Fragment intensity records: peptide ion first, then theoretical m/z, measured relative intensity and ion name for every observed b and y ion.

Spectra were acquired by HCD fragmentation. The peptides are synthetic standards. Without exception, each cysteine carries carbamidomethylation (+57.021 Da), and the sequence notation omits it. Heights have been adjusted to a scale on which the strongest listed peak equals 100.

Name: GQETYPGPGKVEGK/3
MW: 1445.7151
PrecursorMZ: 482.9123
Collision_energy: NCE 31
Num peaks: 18
147.113 4 y1
186.087 31 b2
204.134 13 y2
315.130 3 b3
333.177 2 y3
357.711 13 y7²⁺
386.222 8 y8²⁺
432.245 4 y4
434.748 100 y9²⁺
516.280 24 y10²⁺
560.340 1 y5
566.803 11 y11²⁺
617.362 3 y6
631.325 14 y12²⁺
714.414 13 y7
771.436 13 y8
868.489 44 y9
1031.552 2 y10

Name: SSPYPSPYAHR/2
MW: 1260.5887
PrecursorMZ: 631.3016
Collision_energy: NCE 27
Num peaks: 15
175.071 3 b2
175.119 2 y1
272.124 7 b3
312.178 1 y2
322.169 3 y5²⁺
414.212 30 y7²⁺
435.187 7 b4
495.743 5 y8²⁺
544.270 58 y9²⁺
587.786 5 y10²⁺
643.331 10 y5
730.363 5 y6
827.416 100 y7
990.479 7 y8
1087.532 8 y9

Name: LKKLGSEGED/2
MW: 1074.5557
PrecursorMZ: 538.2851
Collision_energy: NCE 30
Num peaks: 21
134.045 26 y1
242.186 31 b2
263.087 6 y2
320.109 10 y3
370.281 12 b3
378.734 6 b7²⁺
407.245 5 b8²⁺
449.151 5 y4
471.766 71 b9²⁺
481.743 41 y9²⁺
483.365 21 b4
536.183 4 y5
540.387 5 b5
593.205 11 y6
627.419 6 b6
706.289 18 y7
756.461 18 b7
813.483 14 b8
834.384 100 y8
942.525 13 b9
962.479 23 y9

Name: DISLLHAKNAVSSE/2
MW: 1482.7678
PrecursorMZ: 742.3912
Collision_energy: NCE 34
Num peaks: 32
148.060 90 y1
229.118 87 b2
235.092 100 y2
316.150 86 b3
322.124 44 y3
421.193 6 y4
429.234 41 b4
471.736 18 y9²⁺
492.230 2 y5
496.780 12 b9²⁺
528.278 7 y10²⁺
532.298 30 b10²⁺
542.318 16 b5
581.833 9 b11²⁺
584.820 5 y11²⁺
606.273 1 y6
625.349 7 b12²⁺
628.336 11 y12²⁺
668.865 4 b13²⁺
679.377 32 b6
684.878 3 y13²⁺
750.414 29 b7
805.405 18 y8
878.509 12 b8
942.464 38 y9
992.552 6 b9
1055.548 13 y10
1063.589 25 b10
1162.658 21 b11
1168.632 2 y11
1249.690 2 b12
1255.664 7 y12